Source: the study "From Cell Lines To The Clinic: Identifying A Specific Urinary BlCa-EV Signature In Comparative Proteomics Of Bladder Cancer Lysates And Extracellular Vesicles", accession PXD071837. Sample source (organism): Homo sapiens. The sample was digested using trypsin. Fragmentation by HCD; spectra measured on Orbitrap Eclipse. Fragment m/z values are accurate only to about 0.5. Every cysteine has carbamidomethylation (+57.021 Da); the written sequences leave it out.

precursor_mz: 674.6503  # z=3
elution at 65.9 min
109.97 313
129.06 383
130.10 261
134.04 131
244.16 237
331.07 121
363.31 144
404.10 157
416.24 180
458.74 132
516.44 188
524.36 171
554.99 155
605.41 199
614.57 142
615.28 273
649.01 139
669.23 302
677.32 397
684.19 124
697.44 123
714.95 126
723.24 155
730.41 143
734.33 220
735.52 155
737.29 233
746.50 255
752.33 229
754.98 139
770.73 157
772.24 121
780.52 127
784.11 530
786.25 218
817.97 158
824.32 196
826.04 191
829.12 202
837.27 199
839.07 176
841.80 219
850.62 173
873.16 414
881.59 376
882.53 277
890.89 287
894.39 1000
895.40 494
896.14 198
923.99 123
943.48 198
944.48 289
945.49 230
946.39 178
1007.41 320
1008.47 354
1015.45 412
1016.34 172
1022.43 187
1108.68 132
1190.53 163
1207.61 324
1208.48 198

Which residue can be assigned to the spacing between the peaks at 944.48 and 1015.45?
With a residue mass of 71.04, alanine (A) matches the gap of 70.97.

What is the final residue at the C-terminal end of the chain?
K, that is, lysine.

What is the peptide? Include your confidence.
KEGEAVSAGDALCEIETDK
Conf.: secure

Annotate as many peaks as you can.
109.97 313 none
129.06 383 y_1-H2O
130.10 261 none
134.04 131 none
244.16 237 none
331.07 121 none
363.31 144 y_3
404.10 157 none
416.24 180 none
458.74 132 none
516.44 188 none
524.36 171 none
554.99 155 none
605.41 199 y_5
614.57 142 none
615.28 273 none
649.01 139 none
669.23 302 none
677.32 397 none
684.19 124 none
697.44 123 none
714.95 126 none
723.24 155 none
730.41 143 none
734.33 220 y_6
735.52 155 none
737.29 233 none
746.50 255 none
752.33 229 none
754.98 139 none
770.73 157 none
772.24 121 b_8
780.52 127 none
784.11 530 none
786.25 218 none
817.97 158 none
824.32 196 none
826.04 191 none
829.12 202 none
837.27 199 none
839.07 176 none
841.80 219 none
850.62 173 none
873.16 414 none
881.59 376 none
882.53 277 none
890.89 287 none
894.39 1000 y_7
895.40 494 y_7 M+1
896.14 198 none
923.99 123 none
943.48 198 none
944.48 289 b_10
945.49 230 none
946.39 178 none
1007.41 320 y_8
1008.47 354 none
1015.45 412 b_11
1016.34 172 b_11 M+1
1022.43 187 none
1108.68 132 none
1190.53 163 none
1207.61 324 none
1208.48 198 none